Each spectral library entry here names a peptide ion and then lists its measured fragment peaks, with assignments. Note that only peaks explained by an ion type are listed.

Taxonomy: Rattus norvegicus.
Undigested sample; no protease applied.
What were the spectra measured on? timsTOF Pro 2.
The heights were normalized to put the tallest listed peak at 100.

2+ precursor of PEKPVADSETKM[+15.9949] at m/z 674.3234
355.193:3 "b3"
395.190:2 "y3"
611.269:3 "y5"
622.339:2 "b6"
726.304:2 "y6"
737.377:3 "b7"
797.321:2 "y7"
832.386:3 "y8-CH4SO"
896.392:2 "y8"
929.457:4 "y9-CH4SO"
953.458:2 "b9"
975.440:1 "y9-H2O"
993.453:21 "y9"
1054.494:3 "b10"
1121.538:10 "y10"
1182.588:2 "b11"
1347.636:100 "precursor"
ID confidence: confident, 99%

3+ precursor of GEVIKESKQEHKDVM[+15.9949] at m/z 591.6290
286.133:1 "b3"
645.294:2 "y5"
774.341:2 "y6"
902.398:1 "y7"
1117.529:2 "y9"
1246.557:2 "y10"
1374.652:7 "y11"
1393.750:1 "b12"
1487.744:8 "y12"
1508.748:3 "b13"
1522.818:1 "y13-CH4SO"
1586.802:8 "y13"
1607.825:3 "b14"
1772.867:100 "precursor"
ID confidence: confident, 99%

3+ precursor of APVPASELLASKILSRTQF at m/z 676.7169
496.792:1 "y8++"
498.245:3 "int(PASEL)"
611.333:3 "int(PASELL)"
638.316:4 "y5"
733.381:1 "y6-H2O"
751.399:6 "y6"
864.485:7 "y7"
871.985:1 "y16-H2O++"
992.587:2 "y8"
1079.618:5 "y9"
1150.647:5 "y10"
1263.737:3 "y11"
1376.808:2 "y12"
1592.893:4 "y14"
1663.920:7 "y15"
1743.972:4 "y16-NH3"
1760.982:100 "y16"
1860.056:14 "y17"
1957.099:2 "y18"
ID confidence: confident, 99%

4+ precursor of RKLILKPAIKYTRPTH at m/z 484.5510
268.174:7 "b2-NH3"
354.176:10 "y3"
370.281:7 "a3"
398.283:10 "b3"
511.362:32 "b4"
596.453:49 "a5"
607.423:9 "b5-NH3"
611.317:28 "y5"
624.448:44 "b5"
735.517:7 "b6-NH3"
752.542:33 "b6"
757.355:7 "y6-NH3"
774.384:60 "y6"
902.472:50 "y7"
1015.551:23 "y8"
1086.600:20 "y9"
1166.642:32 "y10-NH3"
1183.646:100 "y10"
1311.744:8 "y11"
1935.164:20 "precursor"
ID confidence: confident, 99%